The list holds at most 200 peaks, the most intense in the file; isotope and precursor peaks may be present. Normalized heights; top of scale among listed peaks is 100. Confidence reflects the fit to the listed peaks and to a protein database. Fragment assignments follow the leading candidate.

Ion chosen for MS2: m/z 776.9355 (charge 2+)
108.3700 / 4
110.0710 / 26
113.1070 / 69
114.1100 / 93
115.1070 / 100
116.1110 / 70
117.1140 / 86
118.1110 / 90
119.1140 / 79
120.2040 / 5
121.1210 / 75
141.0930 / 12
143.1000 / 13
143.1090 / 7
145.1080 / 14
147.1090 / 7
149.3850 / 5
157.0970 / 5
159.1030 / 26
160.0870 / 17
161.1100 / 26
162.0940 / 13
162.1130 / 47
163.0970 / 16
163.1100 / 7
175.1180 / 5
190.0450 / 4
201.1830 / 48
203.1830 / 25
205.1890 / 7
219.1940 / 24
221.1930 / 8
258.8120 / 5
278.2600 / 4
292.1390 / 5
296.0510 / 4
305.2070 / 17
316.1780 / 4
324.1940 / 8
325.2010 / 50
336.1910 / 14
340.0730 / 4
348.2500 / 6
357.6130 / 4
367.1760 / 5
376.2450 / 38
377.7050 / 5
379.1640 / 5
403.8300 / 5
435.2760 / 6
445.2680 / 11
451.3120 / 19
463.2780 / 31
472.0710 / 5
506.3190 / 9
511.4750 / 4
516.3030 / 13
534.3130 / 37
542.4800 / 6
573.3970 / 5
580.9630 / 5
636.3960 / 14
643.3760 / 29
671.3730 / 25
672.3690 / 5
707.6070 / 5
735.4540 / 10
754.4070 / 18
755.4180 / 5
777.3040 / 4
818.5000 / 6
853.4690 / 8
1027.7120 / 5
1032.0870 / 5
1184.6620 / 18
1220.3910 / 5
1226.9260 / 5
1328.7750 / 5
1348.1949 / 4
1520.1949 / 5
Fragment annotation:
110.07 → imm(H)
113.11 → reporter
114.11 → reporter
115.11 → reporter
116.11 → reporter
117.11 → reporter
118.11 → reporter
119.11 → reporter
121.12 → reporter
305.21 → whole tag
348.25 → a1
376.25 → b1
435.28 → a2
445.27 → b2-H2O
451.31 → y1
463.28 → b2
506.32 → a3
516.30 → b3-H2O
534.31 → b3
636.40 → y4
643.38 → a4
671.37 → b4
735.45 → y5
754.41 → b5-CH4SO
818.50 → y6-CH4SO
853.47 → b6-CH4SO
Peptide matches:
1. (itraq8)-ASAHM(ox)VGGAK(itraq8) (confident)
Modifications: an iTRAQ 8-plex tag on the N-terminus, oxidation on M5 and an iTRAQ 8-plex tag on K10 | Molecular formula: C52[13C]14H113N19[15N]2O19S | Theoretical neutral mass: 1551.8653 Da | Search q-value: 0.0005

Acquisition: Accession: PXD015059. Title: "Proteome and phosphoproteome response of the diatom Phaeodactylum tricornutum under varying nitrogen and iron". The specimen is from Phaeodactylum tricornutum. Experimental condition: material: cells. Digestion enzyme: trypsin. The measurements were made on LTQ Orbitrap Velos.